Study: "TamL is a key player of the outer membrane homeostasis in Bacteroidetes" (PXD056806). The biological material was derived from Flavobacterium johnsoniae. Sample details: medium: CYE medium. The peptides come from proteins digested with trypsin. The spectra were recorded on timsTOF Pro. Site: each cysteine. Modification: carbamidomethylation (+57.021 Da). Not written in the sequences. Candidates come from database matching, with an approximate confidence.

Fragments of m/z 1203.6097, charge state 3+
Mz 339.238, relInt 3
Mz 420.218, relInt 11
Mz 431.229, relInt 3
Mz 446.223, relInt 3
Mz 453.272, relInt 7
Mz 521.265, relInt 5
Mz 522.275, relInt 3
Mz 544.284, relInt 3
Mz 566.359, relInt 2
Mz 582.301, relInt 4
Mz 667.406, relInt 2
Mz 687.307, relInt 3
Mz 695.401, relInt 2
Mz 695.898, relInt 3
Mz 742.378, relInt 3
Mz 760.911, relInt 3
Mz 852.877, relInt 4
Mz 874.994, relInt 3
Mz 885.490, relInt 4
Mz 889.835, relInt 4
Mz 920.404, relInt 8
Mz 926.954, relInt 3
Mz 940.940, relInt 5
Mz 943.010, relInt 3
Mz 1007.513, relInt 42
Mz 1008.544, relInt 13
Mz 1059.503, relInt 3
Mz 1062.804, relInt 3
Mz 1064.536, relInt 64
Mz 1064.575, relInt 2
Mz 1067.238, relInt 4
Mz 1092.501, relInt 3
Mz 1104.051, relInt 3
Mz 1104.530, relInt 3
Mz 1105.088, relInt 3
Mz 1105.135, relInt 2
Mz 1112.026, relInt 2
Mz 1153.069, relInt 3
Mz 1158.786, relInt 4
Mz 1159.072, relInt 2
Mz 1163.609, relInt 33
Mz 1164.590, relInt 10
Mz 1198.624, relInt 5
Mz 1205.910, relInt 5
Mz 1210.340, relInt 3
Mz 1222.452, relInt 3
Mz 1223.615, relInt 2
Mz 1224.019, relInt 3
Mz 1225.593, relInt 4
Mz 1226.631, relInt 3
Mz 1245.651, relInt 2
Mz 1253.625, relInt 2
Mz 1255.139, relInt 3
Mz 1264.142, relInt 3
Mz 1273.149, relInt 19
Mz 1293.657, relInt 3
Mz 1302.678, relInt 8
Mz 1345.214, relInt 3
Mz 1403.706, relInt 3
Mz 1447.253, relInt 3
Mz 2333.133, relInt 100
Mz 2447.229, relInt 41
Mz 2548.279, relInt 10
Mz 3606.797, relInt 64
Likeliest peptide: TGSISCISNGLIAQEADYPIELIVGPEFLTGSTR
Match probability: 90%
Competing matches: -
Chemical formula: C158H254N40O54S
Calculated monoisotopic mass: 3607.8080 Da
Precursor mass error: -0.2 ppm
Bond coverage: 10 of 33
Protein match: N-acetylmuramic acid 6-phosphate etherase (murQ, A0A1M5J499)
Residues whose order the peaks leave open: T1-S5, C6-N9, G10-Q14, E15-E21, P26-L29, G31-R34
Fragment matches: y4 = 420.218; b5 = 446.223; internal-PIEL = 453.272; y5 = 521.265; y11++ = 582.301; y13++ = 695.401; y13++ iso1 = 695.898; b9 = 920.404; y9 = 1007.513; y10 = 1064.536; y20++ = 1104.051; y21-H2O++ = 1159.072; y11 = 1163.609; y25++ = 1345.214; b22 = 2333.133